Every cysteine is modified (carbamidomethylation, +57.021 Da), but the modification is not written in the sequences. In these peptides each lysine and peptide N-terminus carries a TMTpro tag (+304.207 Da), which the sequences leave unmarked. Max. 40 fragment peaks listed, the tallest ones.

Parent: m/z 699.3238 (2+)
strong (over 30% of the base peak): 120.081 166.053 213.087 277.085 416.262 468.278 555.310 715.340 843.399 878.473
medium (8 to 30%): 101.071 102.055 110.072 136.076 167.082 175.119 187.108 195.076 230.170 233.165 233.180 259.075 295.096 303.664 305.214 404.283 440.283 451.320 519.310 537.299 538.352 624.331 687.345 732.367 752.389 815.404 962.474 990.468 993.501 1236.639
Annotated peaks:
mz,ion
166.05,y1
295.10,y2
468.28,b1
555.31,b2
715.34,b3
843.40,b4
990.47,b5
277.09,y2-18
537.30,b2-18
440.28,a1
687.35,a3
815.40,a4
962.47,a5
101.07,Q immonium
102.06,E immonium
120.08,F immonium
136.08,Y immonium
305.21,whole tag
Candidates, best first: {"YSCQFIEM[+15.9949]": 0.99}
Formula: C55[13C]7H93N11[15N]2O19S2
Monoisotopic mass: 1396.6328 Da
Matched intensity: 59%
Backbone bonds with an ion: 7 of 7
Protein: ATP-citrate synthase (ACLY, P53396)
Protein positions: 885-892
Protein's organism: Homo sapiens
Measured neutral mass: 1396.633 Da
Specificity: one end was not made by the enzyme
Stretches of unproven order: none

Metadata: Sampled organism(s): Homo sapiens. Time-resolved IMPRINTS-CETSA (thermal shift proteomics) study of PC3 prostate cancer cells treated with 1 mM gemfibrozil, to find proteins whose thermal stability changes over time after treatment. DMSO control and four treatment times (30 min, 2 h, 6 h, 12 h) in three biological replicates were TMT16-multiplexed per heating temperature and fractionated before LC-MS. Sample details: strain: PC3; fraction: 8. The digest was prepared with trypsin. The instrument was Q Exactive, and the fragmentation method was HCD.